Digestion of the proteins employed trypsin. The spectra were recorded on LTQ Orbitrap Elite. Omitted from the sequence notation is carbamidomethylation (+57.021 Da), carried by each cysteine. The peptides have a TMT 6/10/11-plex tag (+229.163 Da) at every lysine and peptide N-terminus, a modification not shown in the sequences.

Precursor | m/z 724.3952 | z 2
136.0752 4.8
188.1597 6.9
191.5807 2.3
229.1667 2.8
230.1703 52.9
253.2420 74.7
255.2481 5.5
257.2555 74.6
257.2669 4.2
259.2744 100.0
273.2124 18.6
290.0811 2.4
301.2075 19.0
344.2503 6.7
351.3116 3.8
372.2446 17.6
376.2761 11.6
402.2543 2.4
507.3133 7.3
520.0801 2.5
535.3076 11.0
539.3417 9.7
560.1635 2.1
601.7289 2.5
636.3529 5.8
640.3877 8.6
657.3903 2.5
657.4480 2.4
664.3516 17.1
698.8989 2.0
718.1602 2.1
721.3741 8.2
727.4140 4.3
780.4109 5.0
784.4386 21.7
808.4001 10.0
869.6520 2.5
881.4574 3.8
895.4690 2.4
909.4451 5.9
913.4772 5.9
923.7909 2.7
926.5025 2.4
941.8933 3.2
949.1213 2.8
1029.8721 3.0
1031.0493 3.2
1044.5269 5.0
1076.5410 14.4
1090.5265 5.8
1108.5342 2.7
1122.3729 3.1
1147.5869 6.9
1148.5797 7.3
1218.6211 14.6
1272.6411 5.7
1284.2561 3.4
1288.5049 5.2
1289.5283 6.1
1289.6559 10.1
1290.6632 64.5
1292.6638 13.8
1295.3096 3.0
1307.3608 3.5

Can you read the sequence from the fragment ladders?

Neutral mass 1446.776 Da (precursor m/z 724.3952, 2+).

y-ion series, C-terminus onward, starting at 19.018 (water plus a proton):
y1 376.2761: +357.2583 = K(+229.16)
y2 539.3417: +163.0656 = Y
y3 640.3877: +101.0460 = T
y4 727.4140: +87.0263 = S
y5 784.4386: +57.0246 = G
y6 913.4772: +129.0386 = E
y7 1076.5410: +163.0638 = Y
y8 1147.5869: +71.0459 = A
Whole peptide (MH+) minus the last y ion: 300.20 = A with the terminal +229.16

b ladder, read from the N-terminal end, beginning with a proton (1.007):
b1 301.2075: +300.2002 = A with the terminal +229.16
b2 372.2446: +71.0371 = A
b3 535.3076: +163.0630 = Y
b4 664.3516: +129.0440 = E
b5 721.3741: +57.0225 = G
b6 808.4001: +87.0260 = S
b7 909.4451: +101.0450 = T
Remainder from the last b ion to MH+ minus water: 520.33 = a gap that fits K(+229.16) + Y (order open)

Record: peptide AAYEGSTYK, matched; mass 1446.776 Da, calculated.

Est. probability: 99%
Ion assignments: cleaved tag = 230.1703, y5 = 784.4386, b1 = 301.2075, a1 = 273.2124, b2 = 372.2446, b4 = 664.3516, y7 = 1076.5410, y1 = 376.2761, b3 = 535.3076, b6 = 808.4001, y2 = 539.3417, y3 = 640.3877, b5 = 721.3741, a3 = 507.3133, y8 = 1147.5869, a2 = 344.2503, y6 = 913.4772, b7 = 909.4451, a4 = 636.3529, a6 = 780.4109, imm(Y) = 136.0752, y4 = 727.4140, a7 = 881.4574, y6-H2O = 895.4690